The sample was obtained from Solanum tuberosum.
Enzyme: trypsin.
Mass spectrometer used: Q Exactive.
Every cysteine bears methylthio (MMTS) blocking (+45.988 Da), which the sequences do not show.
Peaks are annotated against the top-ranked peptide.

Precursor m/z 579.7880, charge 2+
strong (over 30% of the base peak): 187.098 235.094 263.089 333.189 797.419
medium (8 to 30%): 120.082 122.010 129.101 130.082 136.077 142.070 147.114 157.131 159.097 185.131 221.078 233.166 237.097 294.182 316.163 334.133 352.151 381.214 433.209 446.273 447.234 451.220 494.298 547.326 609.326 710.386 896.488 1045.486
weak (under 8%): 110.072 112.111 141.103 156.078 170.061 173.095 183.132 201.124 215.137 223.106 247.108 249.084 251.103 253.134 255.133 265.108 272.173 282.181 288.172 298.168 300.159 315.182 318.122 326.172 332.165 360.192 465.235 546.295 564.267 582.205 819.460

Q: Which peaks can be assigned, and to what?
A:
147.114	y1
333.189	y2
446.273	y3
547.326	y4
710.386	y5
797.419	y6
896.488	y7
1045.486	y8
263.089	b2
129.101	y1-H2O
315.182	y2-H2O
316.163	y2-NH3
235.094	a2
223.106	SY-CO internal
251.103	SY internal
352.151	SYT internal
451.220	VSYT internal
465.235	SYTI internal
136.077	Imm-Y

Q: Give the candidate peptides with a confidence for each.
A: LCVSYTIWK - firm

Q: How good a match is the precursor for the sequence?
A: The calculated m/z comes out at 579.7879, for an error of +0.1 ppm.

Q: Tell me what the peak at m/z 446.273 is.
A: m/z 446.273 = y3; the last 3 residues (IWK), charge 1+.

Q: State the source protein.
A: Aspartic protease inhibitor 3 (P58518), residues 74 to 82 (other genes whose proteins hold it: 43).